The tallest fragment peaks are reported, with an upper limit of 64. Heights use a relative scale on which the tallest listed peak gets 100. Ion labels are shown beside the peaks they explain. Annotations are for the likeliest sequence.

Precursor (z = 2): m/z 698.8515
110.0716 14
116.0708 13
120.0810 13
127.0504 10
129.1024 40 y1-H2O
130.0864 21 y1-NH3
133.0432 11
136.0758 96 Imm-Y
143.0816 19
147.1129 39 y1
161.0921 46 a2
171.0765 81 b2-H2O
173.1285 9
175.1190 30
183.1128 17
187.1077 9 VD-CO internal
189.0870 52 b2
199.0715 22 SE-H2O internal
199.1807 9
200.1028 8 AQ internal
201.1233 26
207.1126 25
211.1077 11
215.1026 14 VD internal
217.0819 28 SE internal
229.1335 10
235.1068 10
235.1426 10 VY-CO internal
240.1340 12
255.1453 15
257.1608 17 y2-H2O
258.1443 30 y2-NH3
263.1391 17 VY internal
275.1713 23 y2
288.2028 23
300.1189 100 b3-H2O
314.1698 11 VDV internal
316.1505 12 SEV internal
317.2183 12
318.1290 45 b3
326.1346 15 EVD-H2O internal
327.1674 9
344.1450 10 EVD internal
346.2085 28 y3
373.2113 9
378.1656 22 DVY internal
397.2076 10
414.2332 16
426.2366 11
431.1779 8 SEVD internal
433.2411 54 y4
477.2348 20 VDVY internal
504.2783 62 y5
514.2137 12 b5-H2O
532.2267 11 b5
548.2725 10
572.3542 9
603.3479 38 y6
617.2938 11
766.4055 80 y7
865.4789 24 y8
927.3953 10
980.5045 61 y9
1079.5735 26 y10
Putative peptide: TSEVDVYVASAQK, probability 0.99
Calculated mass: 1395.6882 Da; Precursor mass error: +0.2 ppm; Share of listed intensity explained: 76%; Bonds covered: 11 of 12; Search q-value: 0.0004; Neutral mass: 1395.688 Da; Order not fixed by the main ion series: T1-S2

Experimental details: The study covers Spodoptera frugiperda and Trichoplusia ni. Experimental condition: strain: Sf21; material: cells; extract: tryptic peptides, high pH reversed-phase prefractionated; method: MaxQuant Andromeda peak list, HCD FTMS. Proteolysis was carried out with trypsin. Fragment peaks have been charge-reduced to 1+ wherever their charge could be determined.